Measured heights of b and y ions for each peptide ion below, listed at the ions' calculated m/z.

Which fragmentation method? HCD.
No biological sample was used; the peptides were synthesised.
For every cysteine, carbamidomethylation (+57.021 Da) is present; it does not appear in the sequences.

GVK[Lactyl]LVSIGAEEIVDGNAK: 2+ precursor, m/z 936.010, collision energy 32
[147.113, 3] <y1>
[157.097, 7] <b2>
[218.150, 5] <y2>
[332.193, 5] <y3>
[357.213, 100] <b3>
[389.214, 29] <y4>
[470.297, 26] <b4>
[504.241, 19] <y5>
[569.366, 11] <b5>
[603.310, 15] <y6>
[656.398, 6] <b6>
[716.394, 7] <y7>
[769.482, 1] <b7>
[826.503, 1] <b8>
[845.436, 5] <y8>
[857.965, 1] <y16++>
[974.479, 6] <y9>
[1026.583, 1] <b10>
[1045.516, 9] <y10>
[1102.537, 49] <y11>
[1155.626, 1] <b11>
[1215.622, 11] <y12>
[1302.654, 29] <y13>
[1401.722, 15] <y14>
[1514.806, 7] <y15>

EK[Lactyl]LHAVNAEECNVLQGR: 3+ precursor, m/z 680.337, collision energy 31
[175.119, 15] <y1>
[232.140, 38] <y2>
[290.658, 1] <b4++>
[326.177, 4] <b5++>
[330.166, 16] <b2>
[360.199, 44] <y3>
[432.732, 17] <b7++>
[443.250, 2] <b3>
[468.251, 13] <b8++>
[473.283, 100] <y4>
[532.772, 7] <b9++>
[552.759, 4] <y9++>
[572.352, 24] <y5>
[580.309, 10] <b4>
[597.293, 6] <b10++>
[651.346, 8] <b5>
[686.394, 34] <y6>
[750.414, 18] <b6>
[864.457, 13] <b7>
[904.436, 1] <b15++>
[935.495, 24] <b8>
[1064.537, 18] <b9>
[1193.580, 12] <b10>

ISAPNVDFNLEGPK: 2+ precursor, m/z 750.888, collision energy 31
[147.113, 34] <y1>
[201.123, 46] <b2>
[244.166, 12] <y2>
[272.160, 21] <b3>
[301.187, 44] <y3>
[369.213, 2] <b4>
[402.716, 1] <y7++>
[430.230, 28] <y4>
[460.230, 5] <y8++>
[543.314, 10] <y5>
[582.325, 1] <b6>
[615.312, 100] <y11++>
[650.830, 21] <y12++>
[657.357, 17] <y6>
[804.425, 53] <y7>
[844.420, 5] <b8>
[919.452, 66] <y8>
[958.463, 10] <b9>
[1018.520, 36] <y9>
[1071.547, 6] <b10>
[1132.563, 23] <y10>
[1229.616, 28] <y11>
[1300.653, 6] <y12>
[1387.685, 7] <y13>

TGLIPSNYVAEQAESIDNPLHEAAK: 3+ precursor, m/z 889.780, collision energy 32
[147.113, 3] <y1>
[159.076, 15] <b2>
[218.150, 3] <y2>
[272.160, 100] <b3>
[278.148, 1] <y5++>
[289.187, 5] <y3>
[383.216, 3] <y7++>
[385.245, 9] <b4>
[418.230, 8] <y4>
[440.238, 2] <y8++>
[482.297, 1] <b5>
[497.751, 1] <y9++>
[554.293, 1] <y10++>
[555.289, 10] <y5>
[569.329, 1] <b6>
[597.809, 1] <y11++>
[662.331, 1] <y12++>
[668.373, 1] <y6>
[697.849, 1] <y13++>
[761.878, 1] <y14++>
[765.425, 11] <y7>
[826.400, 1] <y15++>
[846.436, 1] <b8>
[861.918, 5] <y16++>
[879.468, 8] <y8>
[911.453, 2] <y17++>
[945.504, 1] <b9>
[992.984, 2] <y18++>
[994.495, 9] <y9>
[1016.541, 1] <b10>
[1050.006, 2] <y19++>
[1093.522, 4] <y20++>
[1107.579, 4] <y10>
[1125.556, 1] <b21++>
[1142.048, 32] <y21++>
[1145.584, 1] <b11>
[1190.077, 1] <b22++>
[1194.611, 6] <y11>
[1198.590, 2] <y22++>
[1255.132, 1] <y23++>
[1273.642, 1] <b12>
[1323.654, 5] <y12>
[1394.691, 8] <y13>
[1522.750, 4] <y14>
[1651.792, 4] <y15>
[1722.829, 8] <y16>
[1821.898, 2] <y17>
[1984.961, 1] <y18>

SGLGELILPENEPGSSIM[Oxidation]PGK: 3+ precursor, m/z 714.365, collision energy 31
[145.061, 4] <b2>
[147.113, 52] <y1>
[204.134, 13] <y2>
[258.145, 13] <b3>
[301.187, 100] <y3>
[315.166, 7] <b4>
[444.209, 22] <b5>
[445.226, 63] <y9++>
[448.222, 14] <y4>
[557.293, 31] <b6>
[561.307, 10] <y5>
[631.290, 5] <y12++>
[648.339, 20] <y6>
[670.377, 74] <b7>
[679.816, 14] <y13++>
[783.461, 23] <b8>
[792.392, 16] <y8>
[792.901, 2] <y15++>
[889.445, 60] <y9>
[942.475, 4] <y18++>
[1027.527, 1] <y20++>
[1132.530, 2] <y11>
[1252.642, 7] <b12>
[1358.626, 2] <y13>
[1584.794, 1] <y15>

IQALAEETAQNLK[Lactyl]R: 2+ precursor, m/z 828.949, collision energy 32
[175.119, 18] <y1>
[242.150, 77] <b2>
[313.187, 100] <b3>
[375.235, 15] <y2>
[426.271, 10] <b4>
[451.756, 1] <y7++>
[488.319, 6] <y3>
[497.308, 4] <b5>
[580.799, 1] <y9++>
[602.362, 8] <y4>
[616.318, 4] <y10++>
[626.351, 3] <b6>
[730.421, 11] <y5>
[755.393, 2] <b7>
[772.407, 1] <y13++>
[801.458, 18] <y6>
[902.505, 26] <y7>
[927.478, 2] <b9>
[1031.548, 26] <y8>
[1160.591, 38] <y9>
[1231.628, 50] <y10>
[1344.712, 22] <y11>
[1415.749, 38] <y12>
[1482.780, 1] <b13>
[1543.807, 1] <y13>

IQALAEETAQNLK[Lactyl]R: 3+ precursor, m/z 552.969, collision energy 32
[175.119, 7] <y1>
[242.150, 4] <b2>
[313.187, 7] <b3>
[365.714, 2] <y5++>
[401.233, 1] <y6++>
[426.271, 3] <b4>
[488.319, 5] <y3>
[497.308, 7] <b5>
[602.362, 12] <y4>
[616.318, 1] <y10++>
[626.351, 3] <b6>
[708.378, 1] <y12++>
[730.421, 100] <y5>
[755.393, 4] <b7>
[801.458, 7] <y6>
[856.441, 4] <b8>
[902.505, 5] <y7>
[1031.548, 1] <y8>
[1169.580, 1] <b11>
[1231.628, 1] <y10>

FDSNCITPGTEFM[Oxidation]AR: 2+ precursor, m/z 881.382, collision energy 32
[175.119, 16] <y1>
[246.156, 3] <y2>
[263.103, 7] <b2>
[350.135, 5] <b3>
[393.191, 3] <y3>
[464.178, 12] <b4>
[540.260, 9] <y4>
[669.302, 7] <y5>
[706.818, 1] <y12++>
[737.292, 3] <b6>
[770.350, 1] <y6>
[827.372, 5] <y7>
[924.424, 100] <y8>
[992.414, 1] <b9>
[1025.472, 53] <y9>
[1138.556, 8] <y10>
[1298.587, 3] <y11>

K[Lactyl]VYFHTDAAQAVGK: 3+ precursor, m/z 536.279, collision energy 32
[147.113, 100] <y1>
[152.105, 1] <y3++>
[204.134, 95] <y2>
[287.171, 22] <y6++>
[300.192, 34] <b2>
[303.203, 36] <y3>
[374.195, 12] <b5++>
[374.240, 14] <y4>
[380.203, 1] <y8++>
[424.719, 3] <b6++>
[463.255, 18] <b3>
[482.232, 21] <b7++>
[499.257, 76] <y10++>
[517.751, 21] <b8++>
[553.269, 12] <b9++>
[572.791, 26] <y11++>
[573.336, 34] <y6>
[610.324, 3] <b4>
[617.299, 18] <b10++>
[644.373, 22] <y7>
[652.817, 1] <b11++>
[654.323, 44] <y12++>
[703.857, 21] <y13++>
[759.400, 24] <y8>
[860.447, 77] <y9>
[963.457, 3] <b7>
[997.506, 16] <y10>
[1105.531, 23] <b9>
[1233.590, 6] <b10>
[1304.627, 1] <b11>

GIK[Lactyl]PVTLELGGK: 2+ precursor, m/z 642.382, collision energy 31
[147.113, 4] <y1>
[171.113, 13] <b2>
[204.134, 2] <y2>
[261.156, 5] <y3>
[359.211, 1] <y7++>
[371.229, 35] <b3>
[374.240, 11] <y4>
[457.271, 7] <y9++>
[468.282, 2] <b4>
[503.282, 7] <y5>
[512.308, 2] <b9++>
[557.329, 24] <y10++>
[567.350, 1] <b5>
[616.366, 3] <y6>
[668.398, 1] <b6>
[717.414, 12] <y7>
[781.482, 1] <b7>
[816.483, 6] <y8>
[910.524, 1] <b8>
[913.535, 100] <y9>
[1113.651, 9] <y10>

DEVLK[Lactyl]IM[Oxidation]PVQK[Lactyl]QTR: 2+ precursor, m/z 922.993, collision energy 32
[175.119, 17] <y1>
[245.077, 50] <b2>
[276.167, 9] <y2>
[344.145, 83] <b3>
[404.225, 2] <y3>
[457.229, 20] <b4>
[464.764, 7] <y7++>
[538.282, 5] <y8++>
[594.824, 5] <y9++>
[604.341, 11] <y4>
[621.326, 2] <b10++>
[657.345, 23] <b5>
[694.882, 4] <y10++>
[732.400, 26] <y5>
[751.424, 3] <y11++>
[770.429, 8] <b6>
[785.413, 5] <b12++>
[917.465, 2] <b7>
[928.521, 100] <y7>
[1075.556, 34] <y8>
[1113.586, 1] <b9>
[1188.641, 22] <y9>
[1388.757, 15] <y10>
[1501.841, 2] <y11>
[1569.819, 2] <b12>

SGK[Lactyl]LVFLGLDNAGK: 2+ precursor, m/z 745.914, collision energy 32
[145.061, 1] <b2>
[147.113, 11] <y1>
[204.134, 3] <y2>
[275.171, 3] <y3>
[345.177, 100] <b3>
[389.214, 8] <y4>
[458.261, 22] <b4>
[494.297, 2] <b9++>
[504.241, 9] <y5>
[517.287, 1] <y10++>
[557.329, 10] <b5>
[617.325, 5] <y6>
[674.347, 35] <y7>
[702.398, 1] <y13++>
[704.398, 3] <b6>
[787.431, 24] <y8>
[817.482, 1] <b7>
[934.499, 42] <y9>
[1033.568, 30] <y10>
[1146.652, 13] <y11>
[1346.768, 1] <y12>